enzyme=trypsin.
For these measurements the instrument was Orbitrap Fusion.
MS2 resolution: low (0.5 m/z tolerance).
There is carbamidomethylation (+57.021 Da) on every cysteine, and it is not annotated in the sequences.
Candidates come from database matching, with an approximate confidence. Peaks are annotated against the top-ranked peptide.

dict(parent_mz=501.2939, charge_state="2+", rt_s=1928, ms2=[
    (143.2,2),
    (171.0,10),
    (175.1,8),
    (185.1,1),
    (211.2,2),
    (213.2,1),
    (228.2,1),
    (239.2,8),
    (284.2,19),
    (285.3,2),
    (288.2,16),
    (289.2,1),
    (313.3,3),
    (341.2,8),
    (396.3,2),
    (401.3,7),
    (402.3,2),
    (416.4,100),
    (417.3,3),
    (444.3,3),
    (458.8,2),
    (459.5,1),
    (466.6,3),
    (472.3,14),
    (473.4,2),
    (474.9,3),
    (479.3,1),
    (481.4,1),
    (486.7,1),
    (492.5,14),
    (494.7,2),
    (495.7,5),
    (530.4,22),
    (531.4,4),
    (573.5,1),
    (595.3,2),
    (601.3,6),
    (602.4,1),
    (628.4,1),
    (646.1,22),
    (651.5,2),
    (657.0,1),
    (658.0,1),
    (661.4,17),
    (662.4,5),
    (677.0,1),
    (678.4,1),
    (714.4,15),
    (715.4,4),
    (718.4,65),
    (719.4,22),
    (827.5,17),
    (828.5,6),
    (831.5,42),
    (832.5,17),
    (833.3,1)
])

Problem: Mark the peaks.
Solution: 175.1 -> y1; 288.2 -> y2; 401.3 -> y3; 530.4 -> y4; 661.4 -> y5; 718.4 -> y6; 831.5 -> y7; 416.4 -> y7 2+; 171.0 -> b2; 284.2 -> b3; 341.2 -> b4; 472.3 -> b5; 601.3 -> b6; 714.4 -> b7; 827.5 -> b8; 143.2 -> a2; 313.3 -> a4; 444.3 -> a5; 492.5 -> precursor-H2O 2+; 402.3 -> y3 iso1; 473.4 -> b5 iso1; 531.4 -> y4 iso1; 602.4 -> b6 iso1; 662.4 -> y5 iso1; 715.4 -> b7 iso1; 719.4 -> y6 iso1; 828.5 -> b8 iso1; 832.5 -> y7 iso1

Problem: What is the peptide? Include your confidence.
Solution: GILGMELIR
Confidence: 0.99

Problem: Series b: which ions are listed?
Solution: b2, b3, b4, b5, b6, b7 and b8.